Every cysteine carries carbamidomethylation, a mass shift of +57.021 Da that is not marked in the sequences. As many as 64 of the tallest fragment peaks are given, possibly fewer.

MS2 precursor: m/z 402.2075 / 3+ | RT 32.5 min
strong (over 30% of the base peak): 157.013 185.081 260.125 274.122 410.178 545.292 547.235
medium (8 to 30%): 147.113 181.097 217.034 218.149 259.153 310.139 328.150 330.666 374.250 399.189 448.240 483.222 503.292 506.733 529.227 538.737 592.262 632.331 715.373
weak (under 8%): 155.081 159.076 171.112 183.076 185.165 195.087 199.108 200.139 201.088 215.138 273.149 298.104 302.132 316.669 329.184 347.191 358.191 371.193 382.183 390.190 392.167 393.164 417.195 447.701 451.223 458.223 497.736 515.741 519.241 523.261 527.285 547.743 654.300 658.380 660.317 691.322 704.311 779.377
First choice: HGGTGHLPTEAK
Assignment confidence: 99%
Monoisotopic mass: 1203.5996 Da
Matched intensity: 46%
Backbone bonds with an ion: 8 of 11
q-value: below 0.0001
Precursor neutral mass: 1203.601 Da
Stretches of unproven order: H1-G2, G3-G5
Fragment assignments: 147.113 y1; 195.087 b2; 200.139 y2-H2O; 218.149 y2; 273.149 y5²⁺; 274.122 b6²⁺; 302.132 TEA internal; 310.139 PTE-H2O internal; 328.150 PTE internal; 329.184 y3-H2O; 330.666 b7²⁺; 347.191 y3; 382.183 a5; 392.167 b5-H2O; 399.189 PTEA internal; 410.178 b5; 448.240 y4; 519.241 a6; 527.285 y5-H2O; 529.227 b6-H2O; 545.292 y5; 547.235 b6; 658.380 y6; 660.317 b7

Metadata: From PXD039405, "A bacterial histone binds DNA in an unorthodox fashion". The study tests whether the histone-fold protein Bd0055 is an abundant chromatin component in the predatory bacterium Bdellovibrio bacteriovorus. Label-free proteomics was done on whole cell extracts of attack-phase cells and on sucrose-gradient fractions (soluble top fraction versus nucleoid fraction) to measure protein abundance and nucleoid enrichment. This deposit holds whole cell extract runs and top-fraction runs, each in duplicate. Experimental condition: organism: Bdellovibrio bacteriovorus; material: cells; extract: whole cell extract; method: Q Exactive, HCD, 120 min gradient. The peptides result from digestion with trypsin. Fragmentation = HCD.